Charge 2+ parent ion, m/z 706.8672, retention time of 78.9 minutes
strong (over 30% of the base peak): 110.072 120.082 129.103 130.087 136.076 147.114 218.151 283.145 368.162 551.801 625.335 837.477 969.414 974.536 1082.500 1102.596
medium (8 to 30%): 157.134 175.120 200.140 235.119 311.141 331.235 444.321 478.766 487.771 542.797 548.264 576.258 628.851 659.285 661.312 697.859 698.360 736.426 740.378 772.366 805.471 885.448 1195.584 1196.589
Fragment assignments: 147.114 [y1]; 218.151 [y2]; 331.235 [y3]; 444.321 [y4]; 736.426 [y6]; 837.477 [y7]; 974.536 [y8]; 487.771 [y8^2+]; 1102.596 [y10]; 551.801 [y10^2+]; 625.335 [y11^2+]; 311.141 [b2]; 368.162 [b3]; 576.258 [b5]; 969.414 [b8]; 1082.500 [b9]; 1195.584 [b10]; 129.103 [y1-18]; 130.087 [y1-17]; 200.140 [y2-18]; 478.766 [y8-18^2+]; 542.797 [y10-18^2+]; 283.145 [a2]; 548.264 [a5]; 697.859 [precursor-18^2+]; 698.360 [precursor-17^2+]; 110.072 [imm. H]; 120.082 [imm. F]; 136.076 [imm. Y]; 1196.589 [b10 isotope]
Candidate: YFGAHTYELLAK - 0.99
Modifications: none | Precursor error: +4.4 ppm | Matched intensity: 89% | Species: Homo sapiens | Precursor neutral mass: 1411.720 Da

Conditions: The sample was prepared from Homo sapiens. The sample: material: saliva; clinical group: healthy; fraction: 5. The data were collected using HCD fragmentation.